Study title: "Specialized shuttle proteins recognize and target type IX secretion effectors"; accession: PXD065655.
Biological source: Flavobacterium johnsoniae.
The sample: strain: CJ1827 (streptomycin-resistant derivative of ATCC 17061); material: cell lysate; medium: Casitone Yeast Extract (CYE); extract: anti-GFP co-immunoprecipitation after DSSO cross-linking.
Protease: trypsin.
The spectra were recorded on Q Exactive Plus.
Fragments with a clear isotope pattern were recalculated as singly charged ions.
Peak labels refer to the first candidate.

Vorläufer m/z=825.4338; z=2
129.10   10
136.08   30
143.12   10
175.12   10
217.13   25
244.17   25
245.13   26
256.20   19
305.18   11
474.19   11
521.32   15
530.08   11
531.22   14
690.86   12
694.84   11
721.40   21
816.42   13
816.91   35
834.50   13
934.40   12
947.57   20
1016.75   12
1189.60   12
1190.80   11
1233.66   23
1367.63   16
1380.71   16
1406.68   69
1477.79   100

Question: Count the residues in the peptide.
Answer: 15 residues in total.

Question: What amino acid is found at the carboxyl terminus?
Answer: Arginine, written R.

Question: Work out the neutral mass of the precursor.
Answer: In daltons, 1648.853, from (m/z − 1.00728) × 2.

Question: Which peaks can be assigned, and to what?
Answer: {"y1": 175.12, "internal PF-28": 217.13, "internal PF": 245.13, "y4": 521.32, "y12^2+": 690.86, "y6": 721.40, "precursor-18^2+": 816.42, "precursor-17^2+": 816.91, "y7": 834.50, "y8": 947.57, "y11": 1233.66, "y12": 1380.71, "y13": 1477.79}

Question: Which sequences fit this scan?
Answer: ATPFGNDLLAEFAKR - 99%

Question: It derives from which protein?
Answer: Predicted pyrophosphatase or phosphodiesterase, AlkP superfamily (SAMN05444388_102662, A0A1M5JRF8), residues 259 to 273; the same sequence is also encoded elsewhere (other genes: 1).